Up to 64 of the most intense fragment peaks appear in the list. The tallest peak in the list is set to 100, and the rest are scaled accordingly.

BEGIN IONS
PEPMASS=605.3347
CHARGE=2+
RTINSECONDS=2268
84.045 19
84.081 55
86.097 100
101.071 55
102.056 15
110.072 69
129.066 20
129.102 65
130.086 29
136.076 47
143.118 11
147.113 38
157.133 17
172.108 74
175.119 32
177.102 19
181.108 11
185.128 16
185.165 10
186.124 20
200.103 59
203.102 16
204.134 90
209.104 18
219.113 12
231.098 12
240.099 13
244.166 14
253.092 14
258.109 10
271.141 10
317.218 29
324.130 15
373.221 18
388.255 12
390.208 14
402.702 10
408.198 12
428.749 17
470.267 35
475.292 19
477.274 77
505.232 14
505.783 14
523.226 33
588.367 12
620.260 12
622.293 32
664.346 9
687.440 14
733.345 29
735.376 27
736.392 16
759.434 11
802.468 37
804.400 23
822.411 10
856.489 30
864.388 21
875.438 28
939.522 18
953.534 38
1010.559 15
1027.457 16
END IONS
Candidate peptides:
* [Carbamidomethyl]-AAAHDVLSALGK [85%]
* another sequence or form [15%]
Calculated monoisotopic mass: 1208.6513 Da
Error: +2.9 ppm
Explained intensity: 68%
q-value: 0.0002
Observed mass: 1208.655 Da
Interpreted peaks: 86.097 imm. L/I; 204.134 y2; 172.108 a2; 110.072 imm. H; 129.102 y1-H2O; 200.103 b2; 101.071 a1; 84.081 imm. K-NH3; 147.113 y1; 802.468 y8; 470.267 y9++; 523.226 b5; 622.293 b6; 317.218 y3; 130.086 y1-NH3; 875.438 b9-H2O; 735.376 b7; 804.400 b8-H2O; 129.066 b1; 186.124 y2-H2O; 475.292 y5; 939.522 y9; 209.104 AH internal; 157.133 AL-CO internal; 185.128 AL internal; 324.130 AHD internal; 1010.559 y10; 505.783 y10++; 253.092 HD internal; 687.440 y7; 408.198 b4; 588.367 y6; 388.255 y4; 181.108 AH-CO internal; 402.702 b8-H2O++; 822.411 b8; 271.141 b3

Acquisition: The sample is from Streptomyces peucetius subsp. caesius. Digestion was done with trypsin. Setup: Q Exactive HF, HCD.